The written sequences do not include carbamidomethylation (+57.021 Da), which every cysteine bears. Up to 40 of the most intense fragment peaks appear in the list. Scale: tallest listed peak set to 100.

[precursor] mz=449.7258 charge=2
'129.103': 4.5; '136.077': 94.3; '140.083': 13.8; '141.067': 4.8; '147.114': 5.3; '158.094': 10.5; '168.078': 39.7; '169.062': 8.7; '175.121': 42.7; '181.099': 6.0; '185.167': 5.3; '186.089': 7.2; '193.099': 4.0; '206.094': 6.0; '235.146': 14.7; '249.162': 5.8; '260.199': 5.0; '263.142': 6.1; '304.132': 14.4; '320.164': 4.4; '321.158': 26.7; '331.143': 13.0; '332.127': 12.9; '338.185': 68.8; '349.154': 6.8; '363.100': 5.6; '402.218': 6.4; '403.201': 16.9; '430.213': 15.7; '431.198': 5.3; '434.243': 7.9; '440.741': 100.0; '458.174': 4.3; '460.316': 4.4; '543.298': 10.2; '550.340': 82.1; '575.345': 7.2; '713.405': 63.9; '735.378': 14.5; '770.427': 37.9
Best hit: YCDSLLK (secure)
Calculated monoisotopic mass: 897.4266 Da; Matched intensity: 17%; Cleavages seen: 5 of 6; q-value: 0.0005; Species: Homo sapiens; Order not shown by the fragments: S4-L5
Peak identities:
m/z 129.103: y1-H2O
m/z 136.077: immonium Y
m/z 147.114: y1
m/z 260.199: y2
m/z 460.316: y4
m/z 575.345: y5
m/z 735.378: y6
Further peaks fit a co-eluting peptide: QGYVIYR (2+, m/z 449.75): y1 175.121, b2 186.089, y2 338.185, b3 349.154, y4 550.340, y5 713.405, y6 770.427

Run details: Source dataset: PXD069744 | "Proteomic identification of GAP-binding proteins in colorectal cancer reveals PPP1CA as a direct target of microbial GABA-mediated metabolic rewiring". Origin (species): Homo sapiens. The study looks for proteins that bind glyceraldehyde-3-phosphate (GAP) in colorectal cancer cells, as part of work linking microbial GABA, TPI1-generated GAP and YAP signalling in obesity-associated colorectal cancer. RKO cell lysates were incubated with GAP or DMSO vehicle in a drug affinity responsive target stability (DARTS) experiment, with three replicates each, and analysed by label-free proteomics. Sample conditions: strain: RKO; material: cell lysate; health: colorectal cancer; treatment: glyceraldehyde 3-phosphate. Protein digestion was performed with trypsin. Spectra were recorded on Orbitrap Fusion Lumos using HCD fragmentation.